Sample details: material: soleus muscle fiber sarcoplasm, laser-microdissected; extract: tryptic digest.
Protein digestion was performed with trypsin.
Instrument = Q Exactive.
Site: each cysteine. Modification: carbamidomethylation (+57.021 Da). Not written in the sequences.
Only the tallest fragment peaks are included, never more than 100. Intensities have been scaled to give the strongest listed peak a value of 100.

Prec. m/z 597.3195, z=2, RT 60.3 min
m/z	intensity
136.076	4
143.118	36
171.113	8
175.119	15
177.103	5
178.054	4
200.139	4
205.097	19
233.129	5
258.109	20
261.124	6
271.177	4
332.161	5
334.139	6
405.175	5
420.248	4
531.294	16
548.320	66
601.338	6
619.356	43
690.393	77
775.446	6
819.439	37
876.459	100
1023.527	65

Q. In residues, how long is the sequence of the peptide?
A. Number of residues: 11.

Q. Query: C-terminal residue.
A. R, arginine.

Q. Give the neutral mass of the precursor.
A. With 1.00728 as the proton mass, (m/z − 1.00728) × 2 = 1192.624 Da.

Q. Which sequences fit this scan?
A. AVFGEAAPYLR - very high, 99%

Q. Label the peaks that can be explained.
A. 136.08 is imm(Y), 143.12 is a2, 171.11 is b2, 175.12 is y1, 177.10 is FG-28 internal, 205.10 is FG internal, 233.13 is PY-28 internal, 258.11 is GEA internal, 261.12 is PY internal, 271.18 is y2-17, 332.16 is APY internal, 334.14 is FGE internal, 405.18 is FGEA internal, 531.29 is y4-17, 548.32 is y4, 619.36 is y5, 690.39 is y6, 819.44 is y7, 876.46 is y8, 1023.53 is y9

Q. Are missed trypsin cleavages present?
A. It has none.

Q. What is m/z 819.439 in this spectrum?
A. Assignment for m/z 819.439: y7, i.e. the last 7 residues (EAAPYLR), charge 1+.

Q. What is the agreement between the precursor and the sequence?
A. m/z calculated: 597.3193. Resulting error: +0.3 ppm.

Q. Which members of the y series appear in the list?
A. y1, y4, y5, y6, y7, y8 and y9.